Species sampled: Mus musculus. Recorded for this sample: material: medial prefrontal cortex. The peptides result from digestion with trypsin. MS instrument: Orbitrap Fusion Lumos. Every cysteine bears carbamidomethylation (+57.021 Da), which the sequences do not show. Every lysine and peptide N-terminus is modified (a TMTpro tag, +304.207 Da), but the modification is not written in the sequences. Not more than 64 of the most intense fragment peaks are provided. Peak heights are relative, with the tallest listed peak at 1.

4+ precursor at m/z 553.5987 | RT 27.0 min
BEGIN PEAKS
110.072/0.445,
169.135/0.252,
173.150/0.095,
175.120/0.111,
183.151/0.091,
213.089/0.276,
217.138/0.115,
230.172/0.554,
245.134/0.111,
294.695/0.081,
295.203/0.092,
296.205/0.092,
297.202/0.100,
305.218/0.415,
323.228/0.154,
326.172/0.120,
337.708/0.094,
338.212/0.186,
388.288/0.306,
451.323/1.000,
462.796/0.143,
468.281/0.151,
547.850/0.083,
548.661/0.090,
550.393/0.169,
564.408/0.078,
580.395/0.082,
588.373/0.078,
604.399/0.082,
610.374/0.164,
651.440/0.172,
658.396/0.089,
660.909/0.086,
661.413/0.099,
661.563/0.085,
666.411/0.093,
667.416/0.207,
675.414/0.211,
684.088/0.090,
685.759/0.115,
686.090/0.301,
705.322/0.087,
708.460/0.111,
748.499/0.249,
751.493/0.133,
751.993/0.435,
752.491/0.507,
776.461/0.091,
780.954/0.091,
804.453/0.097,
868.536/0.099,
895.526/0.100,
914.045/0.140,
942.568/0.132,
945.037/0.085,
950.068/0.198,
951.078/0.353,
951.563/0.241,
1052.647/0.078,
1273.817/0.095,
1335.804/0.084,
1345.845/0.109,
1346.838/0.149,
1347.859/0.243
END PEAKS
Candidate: RVDEKPGLGTVK
Reliability: 99%
PTMs: only the fixed ones | Chemical formula: C80[13C]21H174N20[15N]6O27 | Theoretical neutral mass: 2210.3568 Da | Explained intensity: 26% | Backbone bonds with an ion: 7 of 11 | Precursor neutral mass: 2210.366 Da | Residues whose order the peaks leave open: R1-D3, K5-P6, G7-L8
Interpreted peaks: 451.323 -> y(1), 305.218 -> whole tag, 675.414 -> b(3), 667.416 -> b(6)²⁺, 338.212 -> b(3)²⁺, 651.440 -> y(3), 550.393 -> y(2), 610.374 -> b(5)-NH3²⁺, 708.460 -> y(4), 804.453 -> b(4), 776.461 -> a(4), 658.396 -> b(3)-NH3